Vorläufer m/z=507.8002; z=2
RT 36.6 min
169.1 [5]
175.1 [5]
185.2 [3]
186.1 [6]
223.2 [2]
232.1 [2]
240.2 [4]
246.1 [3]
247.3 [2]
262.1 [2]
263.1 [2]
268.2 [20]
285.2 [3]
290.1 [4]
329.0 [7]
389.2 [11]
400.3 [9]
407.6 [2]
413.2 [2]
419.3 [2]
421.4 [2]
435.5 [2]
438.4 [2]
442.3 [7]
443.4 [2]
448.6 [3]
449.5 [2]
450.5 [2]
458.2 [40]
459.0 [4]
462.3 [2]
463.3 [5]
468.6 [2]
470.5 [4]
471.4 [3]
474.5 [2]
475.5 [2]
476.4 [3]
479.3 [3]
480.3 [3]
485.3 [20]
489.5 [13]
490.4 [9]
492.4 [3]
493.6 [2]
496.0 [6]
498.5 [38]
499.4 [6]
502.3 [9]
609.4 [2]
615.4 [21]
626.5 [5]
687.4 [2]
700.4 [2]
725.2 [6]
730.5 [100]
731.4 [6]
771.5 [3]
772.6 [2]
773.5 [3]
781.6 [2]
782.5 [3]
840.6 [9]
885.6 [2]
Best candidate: VK(+57.02)DIIVDR (confidence 0.75); else (+57.02)-VKDIIVDR (confidence 0.10)
Protein: Acyl carrier protein (acpP, A6QGD2)
Observed mass: 1013.586 Da
Annotation (first sequence): 730.5 is y6, 458.2 is y7++, 498.5 is p-H2O++, 615.4 is y5, 268.2 is b2-NH3, 485.3 is y4-NH3 or a4, 389.2 is y3, 400.3 is b3, 502.3 is y4, 840.6 is b7, 731.4 is y6 isotope, 175.1 is y1, 626.5 is b5, 290.1 is y2, 285.2 is b2

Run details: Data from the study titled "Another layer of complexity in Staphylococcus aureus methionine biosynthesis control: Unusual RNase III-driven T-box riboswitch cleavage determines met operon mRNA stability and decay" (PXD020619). This sample is of Staphylococcus aureus subsp. aureus str. Newman origin. Protease used: trypsin. Fragmentation technique: CID. The fragment scans are low resolution (about ±0.5 m/z).